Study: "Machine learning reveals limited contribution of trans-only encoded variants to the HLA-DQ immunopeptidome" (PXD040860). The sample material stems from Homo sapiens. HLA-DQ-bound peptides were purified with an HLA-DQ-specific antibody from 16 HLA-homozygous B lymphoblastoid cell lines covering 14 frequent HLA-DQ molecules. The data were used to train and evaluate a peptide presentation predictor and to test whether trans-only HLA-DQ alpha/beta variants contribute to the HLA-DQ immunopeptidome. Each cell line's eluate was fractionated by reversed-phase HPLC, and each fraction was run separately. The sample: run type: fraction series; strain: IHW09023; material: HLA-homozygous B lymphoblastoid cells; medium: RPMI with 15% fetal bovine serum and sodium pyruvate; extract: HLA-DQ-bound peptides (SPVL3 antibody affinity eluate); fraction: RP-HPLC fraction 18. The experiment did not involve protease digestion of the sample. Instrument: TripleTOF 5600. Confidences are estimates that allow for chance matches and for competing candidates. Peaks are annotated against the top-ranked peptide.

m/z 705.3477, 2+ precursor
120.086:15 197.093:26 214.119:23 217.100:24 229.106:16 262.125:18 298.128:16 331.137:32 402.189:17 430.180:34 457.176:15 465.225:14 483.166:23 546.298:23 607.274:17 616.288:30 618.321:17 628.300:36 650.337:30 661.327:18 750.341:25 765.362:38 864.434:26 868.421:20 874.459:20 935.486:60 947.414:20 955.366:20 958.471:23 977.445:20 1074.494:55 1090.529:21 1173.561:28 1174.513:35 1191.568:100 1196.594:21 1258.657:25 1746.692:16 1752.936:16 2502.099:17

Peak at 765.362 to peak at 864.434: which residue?
The spacing of 99.072 matches valine (V), whose residue mass is 99.068.

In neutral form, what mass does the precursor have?
1408.681 Da, where the mass equals 2 times (m/z − 1.00728).

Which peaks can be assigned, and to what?
650.337 is y6, 765.362 is y7 +D, 864.434 is y8 +V, 935.486 is y9 +A, 1196.594 is y12 +GGF, 214.119 is b2 +VN, 1090.529 is b11, 1191.568 is b12 +T, 197.093 is b2-NH3, 628.300 is b7-NH3, 958.471 is b10-NH3, 1173.561 is b12-H2O

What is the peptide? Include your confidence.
{"VNGGFAVDKSDTIS": 0.99}